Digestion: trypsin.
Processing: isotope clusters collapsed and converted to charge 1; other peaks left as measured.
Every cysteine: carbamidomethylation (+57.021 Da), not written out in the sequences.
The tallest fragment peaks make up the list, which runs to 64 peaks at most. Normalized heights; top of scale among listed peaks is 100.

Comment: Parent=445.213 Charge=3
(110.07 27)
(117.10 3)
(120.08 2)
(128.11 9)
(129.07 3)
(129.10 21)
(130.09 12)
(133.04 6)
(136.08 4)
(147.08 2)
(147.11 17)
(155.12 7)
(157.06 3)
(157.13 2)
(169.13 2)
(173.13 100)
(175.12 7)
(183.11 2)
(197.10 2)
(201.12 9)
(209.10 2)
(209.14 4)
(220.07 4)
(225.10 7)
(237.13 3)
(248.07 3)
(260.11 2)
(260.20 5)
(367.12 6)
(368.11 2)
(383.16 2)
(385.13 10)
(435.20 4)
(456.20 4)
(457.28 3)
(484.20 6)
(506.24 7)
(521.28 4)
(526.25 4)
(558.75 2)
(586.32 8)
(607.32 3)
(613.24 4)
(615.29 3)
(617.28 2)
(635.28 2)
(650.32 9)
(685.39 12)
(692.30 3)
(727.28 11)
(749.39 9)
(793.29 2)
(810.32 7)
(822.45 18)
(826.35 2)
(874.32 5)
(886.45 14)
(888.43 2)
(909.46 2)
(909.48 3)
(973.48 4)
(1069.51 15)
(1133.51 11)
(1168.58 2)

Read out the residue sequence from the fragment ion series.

Neutral mass 1332.617 Da (precursor m/z 445.213, 3+).

y series, C-terminal residue first, counted from water plus a proton (19.018):
y1 147.11: +128.09 = K
y2 260.20: +113.09 = L/I
y4 521.28: +261.08 = possibly C(+57.02) + T, or M(+15.99) + N (order not shown)
y5 650.32: +129.04 = E
y6 749.39: +99.07 = V
y7 886.45: +137.06 = H
y8 973.48: +87.03 = S
y9 1133.51: +160.03 = C(+57.02)
Last y ion to whole peptide (MH+): 200.11 = possibly L/I + S, or T + V (order not shown)

Result: [gap 200.11]CSHVE[gap 261.08]LK, incomplete where a mass is shown. L is written for L/I.

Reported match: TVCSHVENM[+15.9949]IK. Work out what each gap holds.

200.11: TV, 200.116 by calculation
261.08: NM[+15.9949], 261.078 by calculation
Calculated mass 1332.617 Da; observed 1332.617 Da.

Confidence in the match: near certain, 99%
Annotation: 147.11 -> y1+, 260.20 -> y2+, 521.28 -> y4+, 650.32 -> y5+, 749.39 -> y6+, 886.45 -> y7+, 973.48 -> y8+, 1133.51 -> y9+, 201.12 -> b2+, 129.10 -> y1-H2O+, 130.09 -> y1-NH3+, 457.28 -> y4-CH4SO+, 586.32 -> y5-CH4SO+, 685.39 -> y6-CH4SO+, 822.45 -> y7-CH4SO+, 909.48 -> y8-CH4SO+, 1069.51 -> y9-CH4SO+, 558.75 -> y9-NH3++, 1168.58 -> y10-CH4SO+, 183.11 -> b2-H2O+, 173.13 -> a2+, 197.10 -> internal SH-CO, 209.14 -> internal HV-CO, 220.07 -> internal CS-CO, 225.10 -> internal SH, 237.13 -> internal HV, 248.07 -> internal CS, 260.11 -> internal VC, 367.12 -> internal CSH-H2O, 385.13 -> internal CSH, 484.20 -> internal VCSH, 110.07 -> imm H, 133.04 -> imm C(cam)